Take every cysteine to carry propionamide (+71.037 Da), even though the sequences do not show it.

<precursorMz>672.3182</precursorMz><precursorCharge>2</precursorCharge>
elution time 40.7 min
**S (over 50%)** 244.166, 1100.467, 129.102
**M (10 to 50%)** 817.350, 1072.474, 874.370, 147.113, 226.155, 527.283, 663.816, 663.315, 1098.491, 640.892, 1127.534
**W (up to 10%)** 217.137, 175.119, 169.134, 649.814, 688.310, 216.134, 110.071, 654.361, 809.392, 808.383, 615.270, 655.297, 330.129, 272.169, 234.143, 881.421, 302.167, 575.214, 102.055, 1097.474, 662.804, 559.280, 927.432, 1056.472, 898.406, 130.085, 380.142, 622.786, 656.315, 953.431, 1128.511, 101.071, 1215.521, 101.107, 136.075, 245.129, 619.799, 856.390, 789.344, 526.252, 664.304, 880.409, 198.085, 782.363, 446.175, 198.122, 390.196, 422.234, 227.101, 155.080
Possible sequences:
1. CRDELEGPEPK, firm, 99%
Matched intensity: 65% | Backbone bonds with an ion: 6 of 10 | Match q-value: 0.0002 | Source protein: Leucine zipper putative tumor suppressor 1 (LZTS1, Q9Y250) | Species: Homo sapiens | Stretches of unproven order: C1-D3, E4-L5, P8-E9
Assignments: 244.166 y2 | 1100.467 b9 | 129.102 y1-H2O | 817.350 b6 | 1072.474 a9 | 874.370 b7 | 147.113 y1 | 226.155 y2-H2O | 527.283 y5 | 663.816 precursor-H2O++ M+1 | 663.315 precursor-H2O++ | 688.310 b5 | 881.421 y8-NH3 | 102.055 E immonium | 130.085 y1-NH3 | 101.107 K immonium | 446.175 b3 | 227.101 int. PE | 155.080 int. GP

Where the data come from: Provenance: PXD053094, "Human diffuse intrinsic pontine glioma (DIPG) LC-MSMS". Species sampled: Homo sapiens. Sample details: material: anti-Flag immunoprecipitate from whole-cell lysate; extract: Flag affinity pull-down, SDS-PAGE gel bands. Cleaved with trypsin. Spectra from Q Exactive HF, fragmentation method HCD.